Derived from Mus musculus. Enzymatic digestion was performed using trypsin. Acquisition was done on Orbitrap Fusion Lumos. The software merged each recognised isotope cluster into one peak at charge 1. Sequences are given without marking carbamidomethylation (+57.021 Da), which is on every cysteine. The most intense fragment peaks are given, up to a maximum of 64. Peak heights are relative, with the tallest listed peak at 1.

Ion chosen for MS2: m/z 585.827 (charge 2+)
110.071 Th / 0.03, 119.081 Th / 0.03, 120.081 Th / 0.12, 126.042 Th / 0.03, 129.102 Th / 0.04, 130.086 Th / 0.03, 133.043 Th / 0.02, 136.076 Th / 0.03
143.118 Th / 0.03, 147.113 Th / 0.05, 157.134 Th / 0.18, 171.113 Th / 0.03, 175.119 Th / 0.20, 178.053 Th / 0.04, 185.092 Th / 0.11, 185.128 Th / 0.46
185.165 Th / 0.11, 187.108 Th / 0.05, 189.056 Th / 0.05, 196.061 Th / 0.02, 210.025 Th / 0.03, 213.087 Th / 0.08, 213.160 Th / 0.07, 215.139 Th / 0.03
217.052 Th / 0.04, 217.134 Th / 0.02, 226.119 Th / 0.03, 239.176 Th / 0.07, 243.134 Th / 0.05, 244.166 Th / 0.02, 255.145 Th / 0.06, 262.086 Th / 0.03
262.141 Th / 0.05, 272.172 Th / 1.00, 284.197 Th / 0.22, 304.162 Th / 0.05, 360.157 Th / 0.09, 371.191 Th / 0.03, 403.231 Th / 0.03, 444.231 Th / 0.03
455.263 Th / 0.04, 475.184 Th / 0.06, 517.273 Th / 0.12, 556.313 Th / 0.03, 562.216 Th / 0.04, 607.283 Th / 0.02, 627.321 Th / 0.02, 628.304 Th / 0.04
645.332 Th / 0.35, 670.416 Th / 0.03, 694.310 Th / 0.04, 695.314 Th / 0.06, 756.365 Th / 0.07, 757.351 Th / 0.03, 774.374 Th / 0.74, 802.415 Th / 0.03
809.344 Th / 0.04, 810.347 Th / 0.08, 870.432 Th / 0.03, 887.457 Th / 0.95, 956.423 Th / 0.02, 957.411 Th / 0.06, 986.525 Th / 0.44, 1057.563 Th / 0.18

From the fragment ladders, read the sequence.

Precursor m/z 585.827, charge 2+, neutral mass 1169.639 Da.

We read the y series from the C-terminus, starting from water plus a proton (19.018):
y1 175.119: +156.101 = R
y2 304.162: +129.043 = E
y3 403.231: +99.069 = V
y4 517.273: +114.042 = N
y5 645.332: +128.059 = Q
y6 774.374: +129.042 = E
y7 887.457: +113.083 = L/I
y8 986.525: +99.068 = V
y9 1057.563: +71.038 = A
Step from the last y ion to MH+: 113.08 = L/I

We read the b series from the N-terminus, starting from a proton (1.007):
b2 185.128: +184.121 = a gap that fits A + L/I (order open)
b3 284.197: +99.069 = V

The peptide in the match is LAVLEQNVER, at 1169.640 Da by calculation. Caveat: nothing in these steps tells L from I.

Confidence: 99%
Ions assigned: y7 at 887.457 | y6 at 774.374 | b2 at 185.128 | y8 at 986.525 | y5 at 645.332 | b3 at 284.197 | y1 at 175.119 | a2 at 157.134 | y9 at 1057.563 | y4 at 517.273 | int. VL-CO at 185.165 | int. VL at 213.160 | y6-H2O at 756.365 | y2 at 304.162 | int. LE at 243.134 | y5-NH3 at 628.304 | y3 at 403.231 | int. LEQ at 371.191 | int. LE-CO at 215.139 | int. AV-CO at 143.118 | y7-NH3 at 870.432 | y7++ at 444.231 | y6-NH3 at 757.351 | int. AV at 171.113 | y5-H2O at 627.321